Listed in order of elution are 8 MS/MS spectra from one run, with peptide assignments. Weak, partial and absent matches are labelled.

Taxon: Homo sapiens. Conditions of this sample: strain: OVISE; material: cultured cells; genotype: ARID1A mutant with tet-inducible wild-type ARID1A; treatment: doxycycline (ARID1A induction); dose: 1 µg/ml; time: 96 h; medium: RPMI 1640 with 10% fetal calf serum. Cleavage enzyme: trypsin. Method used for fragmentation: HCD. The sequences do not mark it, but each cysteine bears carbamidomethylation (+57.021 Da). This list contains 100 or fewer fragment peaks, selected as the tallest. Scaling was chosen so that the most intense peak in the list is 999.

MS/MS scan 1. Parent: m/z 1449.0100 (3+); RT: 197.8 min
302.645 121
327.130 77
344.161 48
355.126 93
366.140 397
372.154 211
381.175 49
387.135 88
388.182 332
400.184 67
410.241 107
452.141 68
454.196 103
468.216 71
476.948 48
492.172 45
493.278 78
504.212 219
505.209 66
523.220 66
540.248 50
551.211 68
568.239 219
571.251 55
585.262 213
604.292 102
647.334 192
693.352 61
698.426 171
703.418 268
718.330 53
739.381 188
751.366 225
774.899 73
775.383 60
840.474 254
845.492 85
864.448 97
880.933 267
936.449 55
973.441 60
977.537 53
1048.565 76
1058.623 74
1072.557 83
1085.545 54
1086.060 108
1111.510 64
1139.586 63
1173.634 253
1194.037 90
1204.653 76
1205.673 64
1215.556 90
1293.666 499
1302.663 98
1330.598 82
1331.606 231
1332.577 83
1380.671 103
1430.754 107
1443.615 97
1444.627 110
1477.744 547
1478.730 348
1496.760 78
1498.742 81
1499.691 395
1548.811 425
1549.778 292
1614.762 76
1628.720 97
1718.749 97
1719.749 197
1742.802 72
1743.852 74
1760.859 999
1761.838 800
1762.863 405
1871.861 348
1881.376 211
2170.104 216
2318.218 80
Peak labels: 355.126 is b4-NH3, 372.154 is b4, 381.175 is int PDAP, 400.184 is int NGEV, 410.241 is int PALQ, 454.196 is b5-NH3, 492.172 is int FDND, 493.278 is y4, 504.212 is int PQYD, 568.239 is b6-NH3, 585.262 is b6, 647.334 is y12++, 703.418 is y6, 739.381 is y14++, 774.899 is y15++, 840.474 is y7, 880.933 is y17++, 936.449 is y18-NH3++, 973.441 is b9, 1085.545 is y21++, 1139.586 is y10, 1293.666 is y12, 1380.671 is y13, 1477.744 is y14, 1548.811 is y15, 1743.852 is y17-NH3, 1760.859 is y17, 1871.861 is y18-NH3, 2170.104 is y21
Proposed sequence: ANGEVNPQYDSTFLFDNDFPALQPDAPSPGPSDHPLFQAK as its M+1 isotope
Reliability: low, 55%
Could also be: ANGEVNPQYDSTFLFDN[+0.9840]DFPALQPDAPSPGPSDHPLFQAK - very low, 30%
The extra dalton could be deamidation or an isotope peak.
Measured neutral mass: 4344.008 Da (M+1 peak)

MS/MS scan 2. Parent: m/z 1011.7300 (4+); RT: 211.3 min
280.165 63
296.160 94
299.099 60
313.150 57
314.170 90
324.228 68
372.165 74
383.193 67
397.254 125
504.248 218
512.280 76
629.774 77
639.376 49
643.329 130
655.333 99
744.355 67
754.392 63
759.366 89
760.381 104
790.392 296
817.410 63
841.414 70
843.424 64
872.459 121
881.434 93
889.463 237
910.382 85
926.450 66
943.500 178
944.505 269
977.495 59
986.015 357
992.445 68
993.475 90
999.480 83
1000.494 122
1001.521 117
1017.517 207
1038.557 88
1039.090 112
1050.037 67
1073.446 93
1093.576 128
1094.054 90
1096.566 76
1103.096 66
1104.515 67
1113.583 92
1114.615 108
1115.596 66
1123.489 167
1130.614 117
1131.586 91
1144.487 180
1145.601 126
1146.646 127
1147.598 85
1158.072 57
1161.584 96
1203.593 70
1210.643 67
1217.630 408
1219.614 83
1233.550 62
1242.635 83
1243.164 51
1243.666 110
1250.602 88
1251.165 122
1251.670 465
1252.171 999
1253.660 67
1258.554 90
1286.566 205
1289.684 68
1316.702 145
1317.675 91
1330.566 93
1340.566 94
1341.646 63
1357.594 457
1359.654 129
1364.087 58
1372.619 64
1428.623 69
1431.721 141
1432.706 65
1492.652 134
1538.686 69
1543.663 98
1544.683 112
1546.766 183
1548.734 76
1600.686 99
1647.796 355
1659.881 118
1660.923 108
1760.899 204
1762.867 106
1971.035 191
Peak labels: 313.150 is int PSQ, 324.228 is int PIL, 372.165 is int WGQ, 397.254 is y3, 512.280 is y4, 643.329 is y5, 790.392 is y6, 889.463 is y7, 977.495 is y17-NH3++, 986.015 is y17++, 992.445 is b9, 1000.494 is y8-NH3, 1017.517 is y8, 1050.037 is y19++, 1093.576 is y20++, 1113.583 is y9-NH3, 1123.489 is b10, 1130.614 is y9, 1158.072 is y21++, 1217.630 is y10, 1250.602 is y23++, 1258.554 is a11, 1286.566 is b11, 1316.702 is y11, 1340.566 is b12-NH3, 1357.594 is b12, 1364.087 is b25++, 1431.721 is y12, 1543.663 is b13, 1546.766 is y13, 1600.686 is b14, 1647.796 is y14, 1760.899 is y15, 1971.035 is y17
Proposed sequence: VNPSQTHNNMYAWGQESGAPILTDDVSLQVFMDHLK as its M+1 isotope
Reliability: moderate, 80%
Could also be: VNPSQTHNNMYAWGQ[+0.9840]ESGAPILTDDVSLQVFMDHLK - very low, 5%
The extra dalton could be deamidation or an isotope peak.
Measured neutral mass: 4042.891 Da (M+1 peak)

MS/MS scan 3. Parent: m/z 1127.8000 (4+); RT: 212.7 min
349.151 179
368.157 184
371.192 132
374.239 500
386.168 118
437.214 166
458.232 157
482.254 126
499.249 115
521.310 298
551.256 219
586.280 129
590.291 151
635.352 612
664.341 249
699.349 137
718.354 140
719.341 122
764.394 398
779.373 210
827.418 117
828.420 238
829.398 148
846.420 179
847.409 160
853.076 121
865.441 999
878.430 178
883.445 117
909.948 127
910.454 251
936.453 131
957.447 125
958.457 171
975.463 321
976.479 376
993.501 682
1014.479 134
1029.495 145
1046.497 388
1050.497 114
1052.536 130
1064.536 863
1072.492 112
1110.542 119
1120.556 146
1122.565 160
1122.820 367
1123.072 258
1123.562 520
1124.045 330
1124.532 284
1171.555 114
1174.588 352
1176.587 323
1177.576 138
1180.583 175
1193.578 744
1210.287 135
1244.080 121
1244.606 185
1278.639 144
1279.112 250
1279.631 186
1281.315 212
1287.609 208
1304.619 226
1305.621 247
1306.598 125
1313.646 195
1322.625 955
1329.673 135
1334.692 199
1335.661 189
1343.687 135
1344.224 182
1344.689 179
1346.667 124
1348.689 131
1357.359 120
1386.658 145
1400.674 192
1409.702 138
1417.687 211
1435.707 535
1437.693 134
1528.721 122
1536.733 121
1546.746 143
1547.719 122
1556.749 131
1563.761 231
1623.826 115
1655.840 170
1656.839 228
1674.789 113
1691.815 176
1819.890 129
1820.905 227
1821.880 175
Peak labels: 349.151 is b3, 368.157 is int QQE-H2O, 371.192 is int ELQ, 374.239 is y3, 386.168 is int QQE, 499.249 is int LEQQ, 521.310 is y4, 590.291 is b5, 635.352 is y5, 718.354 is b6, 764.394 is y6, 828.420 is b15++, 829.398 is b7-NH3, 846.420 is b7, 865.441 is y7, 936.453 is b17++, 957.447 is b8-H2O, 958.457 is y16-H2O++, 975.463 is b8, 976.479 is y8-NH3, 993.501 is y8, 1014.479 is b19-H2O++, 1046.497 is b9, 1050.497 is b20-NH3++, 1064.536 is y9, 1122.565 is y19-H2O++, 1123.072 is y19-NH3++, 1171.555 is b22-NH3++, 1174.588 is b10, 1193.578 is y10, 1244.080 is b23++, 1278.639 is b24-H2O++, 1279.112 is b24-NH3++, 1287.609 is b24++, 1304.619 is y11-H2O, 1305.621 is y11-NH3, 1322.625 is y11, 1335.661 is b25-NH3++, 1386.658 is b12, 1417.687 is y12-H2O, 1435.707 is y12, 1536.733 is b28++, 1546.746 is y13-NH3, 1556.749 is b14, 1563.761 is y13, 1655.840 is b15, 1656.839 is b15 isotope, 1674.789 is y14-NH3, 1691.815 is y14, 1821.880 is b33++
Proposed sequence: YQGLQQQEAKPDGLVTDSSAELQSLEQQLEEAQTENFNIK as its M+1 isotope
Reliability: high, 90%
Could also be: none in contention
Matched intensity: 61% | Bond coverage: 25 of 39 | Measured neutral mass: 4507.171 Da (M+1 peak) | Stretches of unproven order: Y1-G3, L4-Q5, P11-D12, G13-L14, T16-D17, S18-Q23, L25-E26, N38-K40

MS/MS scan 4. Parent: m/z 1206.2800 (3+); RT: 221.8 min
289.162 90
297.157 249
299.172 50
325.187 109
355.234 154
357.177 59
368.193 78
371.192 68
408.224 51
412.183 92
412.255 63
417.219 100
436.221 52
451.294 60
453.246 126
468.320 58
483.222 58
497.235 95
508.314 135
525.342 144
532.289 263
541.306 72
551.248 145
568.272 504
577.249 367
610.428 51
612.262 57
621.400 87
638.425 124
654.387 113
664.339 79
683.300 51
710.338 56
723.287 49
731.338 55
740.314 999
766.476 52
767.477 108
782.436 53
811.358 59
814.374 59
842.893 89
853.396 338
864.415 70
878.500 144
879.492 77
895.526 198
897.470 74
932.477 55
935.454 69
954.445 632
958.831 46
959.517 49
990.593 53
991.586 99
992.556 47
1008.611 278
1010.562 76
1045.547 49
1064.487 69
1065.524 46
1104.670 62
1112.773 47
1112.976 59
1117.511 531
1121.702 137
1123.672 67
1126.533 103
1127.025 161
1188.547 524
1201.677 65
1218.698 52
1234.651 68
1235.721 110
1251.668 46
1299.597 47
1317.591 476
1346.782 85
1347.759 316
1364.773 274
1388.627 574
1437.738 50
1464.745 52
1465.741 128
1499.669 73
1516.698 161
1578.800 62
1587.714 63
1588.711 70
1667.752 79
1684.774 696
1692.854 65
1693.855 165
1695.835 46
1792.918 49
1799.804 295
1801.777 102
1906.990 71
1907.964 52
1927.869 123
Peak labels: 289.162 is y2, 297.157 is int PAQ, 299.172 is int GIQ, 325.187 is int PNI, 355.234 is b3, 357.177 is int LNE, 368.193 is int PAQA, 371.192 is int IQE, 412.183 is int QDPA, 412.255 is int LGIQ, 417.219 is y3, 451.294 is b4-NH3, 453.246 is int PNIQ, 468.320 is b4, 497.235 is int PAQAE, 508.314 is b5-NH3, 525.342 is b5, 568.272 is int PNIQD, 577.249 is y4, 610.428 is a6, 621.400 is b6-NH3, 638.425 is b6, 723.287 is y5-NH3, 740.314 is y5, 766.476 is b7, 767.477 is b7 isotope, 842.893 is y14++, 853.396 is y6, 878.500 is b8-NH3, 895.526 is b8, 954.445 is y7, 990.593 is b9-H2O, 991.586 is b9-NH3, 1008.611 is b9, 1104.670 is b10-NH3, 1117.511 is y8, 1121.702 is b10, 1126.533 is y19++, 1188.547 is y9, 1218.698 is b11-NH3, 1235.721 is b11, 1299.597 is y10-H2O, 1317.591 is y10, 1346.782 is b12-H2O, 1347.759 is b12-NH3, 1364.773 is b12, 1388.627 is y11, 1499.669 is y12-NH3, 1516.698 is y12, 1587.714 is y13, 1588.711 is y13 isotope, 1667.752 is y14-NH3, 1684.774 is y14, 1799.804 is y15, 1927.869 is y16
Proposed sequence: QILLGIQELLNEPNIQDPAQAEAYTIYCQNR as its M+1 isotope
Reliability: moderate, 80%
Could also be: QILLGIQELLNEPN[+0.9840]IQDPAQAEAYTIYCQNR - very low, 10%
Measured neutral mass: 3615.818 Da (M+1 peak)

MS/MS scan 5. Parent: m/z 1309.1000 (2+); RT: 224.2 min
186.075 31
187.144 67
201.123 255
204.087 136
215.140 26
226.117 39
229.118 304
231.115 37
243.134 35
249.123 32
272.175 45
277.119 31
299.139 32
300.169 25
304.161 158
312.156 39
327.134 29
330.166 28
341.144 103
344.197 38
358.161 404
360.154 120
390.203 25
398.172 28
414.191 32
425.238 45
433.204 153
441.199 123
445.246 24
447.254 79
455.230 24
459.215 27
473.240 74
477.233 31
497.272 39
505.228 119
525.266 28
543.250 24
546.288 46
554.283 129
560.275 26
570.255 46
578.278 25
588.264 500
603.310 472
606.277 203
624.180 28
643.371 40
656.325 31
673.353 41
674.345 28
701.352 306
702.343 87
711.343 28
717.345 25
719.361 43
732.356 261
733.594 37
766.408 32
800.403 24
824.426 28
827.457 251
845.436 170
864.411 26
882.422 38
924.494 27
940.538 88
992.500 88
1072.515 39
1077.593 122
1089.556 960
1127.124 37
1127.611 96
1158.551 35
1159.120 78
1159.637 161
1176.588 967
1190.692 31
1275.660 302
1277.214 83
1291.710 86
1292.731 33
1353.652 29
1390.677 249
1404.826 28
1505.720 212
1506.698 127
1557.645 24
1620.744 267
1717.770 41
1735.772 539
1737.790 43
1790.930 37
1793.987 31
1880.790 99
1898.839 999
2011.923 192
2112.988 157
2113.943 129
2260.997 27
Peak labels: 187.144 is int TI-CO, 201.123 is a2, 215.140 is int TI, 229.118 is b2, 231.115 is int FT-H2O, 243.134 is int LE, 249.123 is int FT, 277.119 is int EF, 304.161 is y2, 330.166 is a3, 358.161 is b3, 390.203 is int LEF, 433.204 is y3, 445.246 is int SPFL, 477.233 is a4, 505.228 is b4, 546.288 is y4, 578.278 is a5, 588.264 is b5-H2O, 603.310 is y5, 606.277 is b5, 701.352 is b6-H2O, 719.361 is b6, 732.356 is y6, 845.436 is y7, 864.411 is b7-H2O, 882.422 is b7, 992.500 is y8, 1089.556 is y9, 1176.588 is y10, 1275.660 is y11, 1390.677 is y12, 1505.720 is y13, 1620.744 is y14, 1717.770 is y15-H2O, 1735.772 is y15, 1898.839 is y16, 2011.923 is y17
Proposed sequence: DLEFTIYDDDDVSPFLEGLEER
Reliability: very high, 99%
Could also be: none in contention
Matched intensity: 70% | Bond coverage: 19 of 21 | Measured neutral mass: 2616.185 Da | Stretches of unproven order: D1-L2, E21-R22

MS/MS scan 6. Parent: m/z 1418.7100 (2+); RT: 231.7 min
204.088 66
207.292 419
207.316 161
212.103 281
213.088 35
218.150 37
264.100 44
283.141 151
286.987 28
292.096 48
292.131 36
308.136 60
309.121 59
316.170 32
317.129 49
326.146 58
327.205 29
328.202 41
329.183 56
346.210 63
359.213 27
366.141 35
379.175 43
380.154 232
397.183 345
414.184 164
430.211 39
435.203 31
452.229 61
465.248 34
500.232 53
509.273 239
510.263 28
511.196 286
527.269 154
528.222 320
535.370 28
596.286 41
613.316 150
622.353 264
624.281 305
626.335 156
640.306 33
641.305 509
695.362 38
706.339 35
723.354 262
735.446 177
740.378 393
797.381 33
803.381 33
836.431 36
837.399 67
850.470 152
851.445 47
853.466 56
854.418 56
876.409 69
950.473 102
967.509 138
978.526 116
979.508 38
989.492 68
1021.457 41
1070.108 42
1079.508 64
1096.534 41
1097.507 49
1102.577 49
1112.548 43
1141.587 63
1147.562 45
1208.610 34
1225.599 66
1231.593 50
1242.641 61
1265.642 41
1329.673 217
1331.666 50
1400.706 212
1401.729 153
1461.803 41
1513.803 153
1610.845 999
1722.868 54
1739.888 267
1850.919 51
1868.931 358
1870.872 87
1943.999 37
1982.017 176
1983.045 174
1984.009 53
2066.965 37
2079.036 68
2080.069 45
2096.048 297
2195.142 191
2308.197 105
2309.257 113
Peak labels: 212.103 is b2, 218.150 is y2, 283.141 is int PNA, 292.131 is int YQ, 308.136 is b3-H2O, 309.121 is b3-NH3, 316.170 is int AML, 317.129 is int NAM, 326.146 is b3, 327.205 is int LVN, 329.183 is y3-NH3, 346.210 is y3, 379.175 is b4-H2O, 380.154 is b4-NH3, 397.183 is b4, 414.184 is int PNAM, 430.211 is int NAML, 500.232 is a5, 509.273 is y4, 511.196 is b5-NH3, 527.269 is int PNAML, 528.222 is b5, 613.316 is a6, 622.353 is y5, 624.281 is b6-NH3, 626.335 is int PNAMLV, 641.305 is b6, 723.354 is b7-NH3, 735.446 is y6, 740.378 is b7, 837.399 is b8-NH3, 850.470 is y7, 854.418 is b8, 950.473 is b9-NH3, 967.509 is b9, 978.526 is y8, 1079.508 is b10-NH3, 1096.534 is b10, 1141.587 is y9, 1225.599 is b11, 1242.641 is y10, 1329.673 is y11, 1400.706 is y12, 1513.803 is y13, 1610.845 is y14, 1722.868 is y15-NH3, 1739.888 is y15, 1850.919 is y16-H2O, 1868.931 is y16, 1982.017 is y17, 2079.036 is y18-NH3, 2096.048 is y18, 2195.142 is y19, 2308.197 is y20
Proposed sequence: NPNAMLVNLEEPLASTYQDILYQAK as its M+1 isotope
Reliability: high, 90%
Could also be: none in contention
Matched intensity: 76% | Bond coverage: 22 of 24 | Measured neutral mass: 2835.405 Da (M+1 peak) | Stretches of unproven order: N1-P2, A24-K25

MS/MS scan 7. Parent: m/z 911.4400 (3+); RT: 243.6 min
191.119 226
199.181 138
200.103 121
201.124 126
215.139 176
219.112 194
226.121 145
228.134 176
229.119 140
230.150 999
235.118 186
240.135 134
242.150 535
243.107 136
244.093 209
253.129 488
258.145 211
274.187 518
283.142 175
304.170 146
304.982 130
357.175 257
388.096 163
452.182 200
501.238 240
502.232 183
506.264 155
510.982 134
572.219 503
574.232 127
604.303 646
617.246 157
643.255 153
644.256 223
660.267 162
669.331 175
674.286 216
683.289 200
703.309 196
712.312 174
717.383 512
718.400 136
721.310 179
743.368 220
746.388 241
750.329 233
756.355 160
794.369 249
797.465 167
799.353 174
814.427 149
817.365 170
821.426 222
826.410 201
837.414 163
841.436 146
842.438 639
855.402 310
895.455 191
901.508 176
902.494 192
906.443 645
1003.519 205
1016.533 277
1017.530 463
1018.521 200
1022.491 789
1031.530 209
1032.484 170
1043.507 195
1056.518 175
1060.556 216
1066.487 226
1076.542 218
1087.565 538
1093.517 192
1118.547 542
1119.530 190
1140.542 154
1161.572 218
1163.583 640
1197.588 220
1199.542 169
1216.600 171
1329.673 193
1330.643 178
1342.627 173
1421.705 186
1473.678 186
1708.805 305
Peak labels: 242.150 is b2, 274.187 is y2, 502.232 is b4, 604.303 is y5, 717.383 is y6, 743.368 is b7, 841.436 is y15-H2O++, 901.508 is y8, 906.443 is y16-NH3++, 1016.533 is y9, 1017.530 is y9 isotope, 1087.565 is y10, 1329.673 is y12
Proposed sequence: LQMEAGLCEEQLNQADALLQSDVR as its M+1 isotope
Reliability: high, 85%
Could also be: none in contention
Matched intensity: 22% | Bond coverage: 10 of 23 | Measured neutral mass: 2731.298 Da (M+1 peak) | Stretches of unproven order: L1-Q2, M3-E4, A5-L7, C8-L12, N13-Q14, A17-L18, Q20-D22, V23-R24

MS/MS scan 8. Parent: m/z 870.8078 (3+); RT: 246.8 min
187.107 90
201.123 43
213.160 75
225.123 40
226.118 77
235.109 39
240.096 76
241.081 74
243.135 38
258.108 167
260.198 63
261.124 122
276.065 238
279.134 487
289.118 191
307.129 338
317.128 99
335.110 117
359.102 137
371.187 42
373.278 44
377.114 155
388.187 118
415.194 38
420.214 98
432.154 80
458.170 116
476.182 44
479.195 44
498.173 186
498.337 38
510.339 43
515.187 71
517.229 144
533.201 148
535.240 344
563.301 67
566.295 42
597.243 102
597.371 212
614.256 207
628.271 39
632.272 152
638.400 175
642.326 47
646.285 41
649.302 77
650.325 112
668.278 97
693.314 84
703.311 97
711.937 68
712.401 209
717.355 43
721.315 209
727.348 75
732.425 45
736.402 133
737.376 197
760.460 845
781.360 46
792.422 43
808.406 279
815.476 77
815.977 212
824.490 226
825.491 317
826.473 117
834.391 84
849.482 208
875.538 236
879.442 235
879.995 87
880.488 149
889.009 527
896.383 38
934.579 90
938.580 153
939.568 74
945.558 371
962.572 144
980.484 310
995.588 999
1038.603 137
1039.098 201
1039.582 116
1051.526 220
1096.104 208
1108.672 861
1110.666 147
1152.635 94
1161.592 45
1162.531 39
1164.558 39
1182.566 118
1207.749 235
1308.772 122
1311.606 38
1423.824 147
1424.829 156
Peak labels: 226.118 is int PGA, 279.134 is a2, 289.118 is b2-H2O, 307.129 is b2, 420.214 is b3, 498.337 is y4, 517.229 is b4-H2O, 535.240 is b4, 638.400 is y12++, 703.311 is b5-H2O, 711.937 is y13++, 721.315 is b5, 760.460 is y14++, 815.476 is y15-H2O++, 815.977 is y15-NH3++, 824.490 is y15++, 834.391 is b6, 879.995 is y16-H2O++, 880.488 is y16-NH3++, 889.009 is y16++, 934.579 is y8-NH3, 945.558 is y17++, 1038.603 is y18++, 1039.098 is y18++ isotope, 1096.104 is y19++, 1152.635 is y20++
Proposed sequence: [+42.0106]-TYLDWLEQPFPGAVPSLRPLLR
Reliability: high, 90%
Could also be: none in contention
Matched intensity: 36% | Bond coverage: 10 of 21 | Measured neutral mass: 2609.402 Da | Stretches of unproven order: T1-Y2, P11-R18, P19-R22